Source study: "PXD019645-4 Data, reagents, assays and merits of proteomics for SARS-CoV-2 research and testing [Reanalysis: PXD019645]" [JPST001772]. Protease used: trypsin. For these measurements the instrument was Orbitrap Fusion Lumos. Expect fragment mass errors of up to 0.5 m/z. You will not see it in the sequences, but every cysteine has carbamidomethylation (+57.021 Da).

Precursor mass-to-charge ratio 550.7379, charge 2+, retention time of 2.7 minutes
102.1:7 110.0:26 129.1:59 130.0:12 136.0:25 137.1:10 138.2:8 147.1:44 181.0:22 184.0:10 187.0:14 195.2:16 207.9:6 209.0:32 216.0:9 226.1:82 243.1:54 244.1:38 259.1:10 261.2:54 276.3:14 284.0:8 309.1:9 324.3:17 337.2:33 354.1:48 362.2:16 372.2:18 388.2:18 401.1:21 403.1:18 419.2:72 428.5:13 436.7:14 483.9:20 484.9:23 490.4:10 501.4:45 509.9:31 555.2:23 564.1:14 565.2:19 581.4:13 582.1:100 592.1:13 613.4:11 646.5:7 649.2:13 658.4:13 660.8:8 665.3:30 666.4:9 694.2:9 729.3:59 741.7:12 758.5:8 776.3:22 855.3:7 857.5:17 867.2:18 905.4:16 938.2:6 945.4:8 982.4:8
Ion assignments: a1 (102.1) | y1-H2O (129.1) | Imm-Y (136.0) | y1 (147.1) | a2 (216.0) | b2-H2O (226.1) | y2-H2O (243.1) | y2 (261.2) | b3-H2O (354.1) | y3 (362.2) | b3 (372.2) | y4-H2O (401.1) | y4 (419.2) | y5-NH3 (565.2) | y5 (582.1) | y6 (729.3) | y7 (857.5)
Best hit: ENQM(+15.99)YGTNK (prob. 99%)
PTMs: oxidation on M4; Formula: C44H69N13O18S; Precursor error: +0.7 ppm; Matched intensity: 49%; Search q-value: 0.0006; Observed mass: 1099.461 Da; Order not fixed by the main ion series: E1-N2